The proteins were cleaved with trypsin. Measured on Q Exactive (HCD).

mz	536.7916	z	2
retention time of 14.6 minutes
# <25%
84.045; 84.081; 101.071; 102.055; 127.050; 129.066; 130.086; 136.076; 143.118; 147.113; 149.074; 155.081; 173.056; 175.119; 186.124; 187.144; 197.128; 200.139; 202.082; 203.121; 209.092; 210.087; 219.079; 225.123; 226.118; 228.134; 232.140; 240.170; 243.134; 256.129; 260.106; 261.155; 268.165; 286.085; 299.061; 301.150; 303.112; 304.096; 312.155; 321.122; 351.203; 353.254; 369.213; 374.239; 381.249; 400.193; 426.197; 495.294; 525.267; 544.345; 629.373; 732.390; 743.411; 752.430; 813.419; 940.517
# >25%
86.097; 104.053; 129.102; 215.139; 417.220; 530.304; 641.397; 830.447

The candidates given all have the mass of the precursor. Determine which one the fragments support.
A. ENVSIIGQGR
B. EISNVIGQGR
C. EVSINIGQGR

EISNVIGQGR, choice B. Count the b and y ions that match: 4 for A, 8 for B and 4 for C.

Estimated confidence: 0.99
Labelled peaks: 84.045: Imm-E-H2O, 86.097: Imm-L/I, 101.071: Imm-Q, 102.055: a1, 175.119: y1, 215.139: a2, 225.123: b2-H2O, 232.140: y2, 243.134: b2, 301.150: int SNV, 312.155: b3-H2O, 400.193: y4-NH3, 417.220: y4, 426.197: b4-H2O, 525.267: b5-H2O, 530.304: y5, 629.373: y6, 743.411: y7, 813.419: y8-NH3, 830.447: y8